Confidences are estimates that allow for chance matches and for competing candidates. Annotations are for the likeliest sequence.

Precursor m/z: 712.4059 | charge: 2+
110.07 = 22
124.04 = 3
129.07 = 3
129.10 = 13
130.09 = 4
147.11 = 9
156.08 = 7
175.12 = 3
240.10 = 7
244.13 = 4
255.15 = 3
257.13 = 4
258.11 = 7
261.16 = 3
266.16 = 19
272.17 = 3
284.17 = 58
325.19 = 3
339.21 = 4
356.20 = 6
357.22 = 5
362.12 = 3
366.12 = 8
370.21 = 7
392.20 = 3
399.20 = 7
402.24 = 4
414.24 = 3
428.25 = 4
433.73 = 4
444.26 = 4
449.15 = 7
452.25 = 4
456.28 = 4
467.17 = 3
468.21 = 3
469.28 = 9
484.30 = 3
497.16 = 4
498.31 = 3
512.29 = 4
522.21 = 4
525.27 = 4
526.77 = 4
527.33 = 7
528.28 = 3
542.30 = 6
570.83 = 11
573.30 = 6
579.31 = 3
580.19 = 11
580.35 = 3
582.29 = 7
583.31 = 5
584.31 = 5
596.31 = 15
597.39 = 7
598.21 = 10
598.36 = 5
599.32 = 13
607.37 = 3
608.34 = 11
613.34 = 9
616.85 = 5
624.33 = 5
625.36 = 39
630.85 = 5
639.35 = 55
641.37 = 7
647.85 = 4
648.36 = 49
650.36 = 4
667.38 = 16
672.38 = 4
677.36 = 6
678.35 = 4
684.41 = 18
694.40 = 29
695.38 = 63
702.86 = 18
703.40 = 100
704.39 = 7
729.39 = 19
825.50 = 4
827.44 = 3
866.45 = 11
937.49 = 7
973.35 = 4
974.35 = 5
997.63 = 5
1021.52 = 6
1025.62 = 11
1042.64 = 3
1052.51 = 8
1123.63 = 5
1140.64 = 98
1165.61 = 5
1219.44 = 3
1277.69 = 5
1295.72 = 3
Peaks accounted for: 110.07 = Imm-H | 129.10 = y_1-18 | 130.09 = y_1-17 | 147.11 = y_1 | 266.16 = y_2-18 | 284.17 = y_2 | 357.22 = internal KLD | 399.20 = y_3 | 484.30 = b_4 | 512.29 = y_4 | 570.83 = b_10^2 | 582.29 = y_5-17 | 597.39 = b_5 | 599.32 = y_5 | 625.36 = y_11-18^2 | 630.85 = b_11-17^2 | 639.35 = b_11^2 | 694.40 = b_6-18 | 703.40 = p-18^2 | 825.50 = b_7 | 827.44 = y_7 | 1025.62 = b_9 | 1123.63 = b_10-17 | 1140.64 = b_10 | 1277.69 = b_11
Possible sequences:
1. RAQKLDLSLDHK - 0.99
PTMs: none; Chemical formula: C61H106N20O19; Monoisotopic mass: 1422.7943 Da; Share of listed intensity explained: 50%; Cleavages seen: 7 of 11; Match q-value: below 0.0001; From protein: Adenosylhomocysteinase (ahcY, Q72EH1); Position in protein: 6-17; Neutral mass: 1422.797 Da; Stretches of unproven order: R1-K4, D6-L7

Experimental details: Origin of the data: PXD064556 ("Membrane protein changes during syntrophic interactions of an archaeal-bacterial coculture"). Species listed for the study: Nitratidesulfovibrio vulgaris str. Hildenborough and Methanococcus maripaludis S2. The protein sample was treated with trypsin for digestion. Peptides were fragmented with HCD and the spectra were recorded on Orbitrap Exploris 480.